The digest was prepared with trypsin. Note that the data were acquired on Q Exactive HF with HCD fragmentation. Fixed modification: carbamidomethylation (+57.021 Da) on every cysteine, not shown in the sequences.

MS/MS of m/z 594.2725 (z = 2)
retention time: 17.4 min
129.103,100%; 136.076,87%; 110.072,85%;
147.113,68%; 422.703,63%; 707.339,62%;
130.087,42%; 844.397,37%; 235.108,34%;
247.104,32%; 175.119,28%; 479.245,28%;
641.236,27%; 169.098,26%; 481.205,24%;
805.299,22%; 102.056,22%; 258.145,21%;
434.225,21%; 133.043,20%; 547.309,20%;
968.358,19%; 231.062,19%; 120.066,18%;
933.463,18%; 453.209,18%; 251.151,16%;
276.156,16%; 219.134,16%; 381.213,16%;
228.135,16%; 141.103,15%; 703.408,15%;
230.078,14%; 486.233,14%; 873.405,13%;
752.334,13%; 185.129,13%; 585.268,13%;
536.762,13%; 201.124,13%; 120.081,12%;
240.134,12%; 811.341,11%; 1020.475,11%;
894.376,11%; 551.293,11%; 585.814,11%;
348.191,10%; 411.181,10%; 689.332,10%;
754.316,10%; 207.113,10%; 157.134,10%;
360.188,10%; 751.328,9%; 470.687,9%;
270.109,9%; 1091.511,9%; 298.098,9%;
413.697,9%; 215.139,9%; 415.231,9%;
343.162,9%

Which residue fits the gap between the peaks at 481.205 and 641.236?
The interval measures 160.031 and matches cysteine (C) with carbamidomethylation, residue mass 160.031.

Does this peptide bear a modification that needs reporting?
No, none to report.

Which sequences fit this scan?
DDLHCIGTEK
ID confidence: 0.99

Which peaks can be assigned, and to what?
129.10  y1-H2O
110.07  imm(H)
147.11  y1
422.70  y7++
707.34  y6
130.09  y1-NH3
844.40  y7
479.25  y8++
641.24  b5
481.21  b4
102.06  imm(E)
258.15  y2-H2O
434.23  y4
133.04  imm(C(cam))
547.31  y5
231.06  b2
453.21  a4
251.15  int LH
276.16  y2
585.27  parent-H2O++
536.76  y9++
811.34  b7
894.38  b8-H2O
411.18  int LHC
689.33  y6-H2O
754.32  b6
298.10  int HC
413.70  y7-H2O++

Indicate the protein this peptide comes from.
Deleted in malignant brain tumors 1 protein-like (LOC116299620, A0A6P8IDD0, Actinia tenebrosa), residues 1160 to 1169.

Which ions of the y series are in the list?
y1, y2, y4, y5, y6, y7, y8 and y9.

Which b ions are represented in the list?
b2, b4, b5, b6 and b7.

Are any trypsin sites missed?
Zero.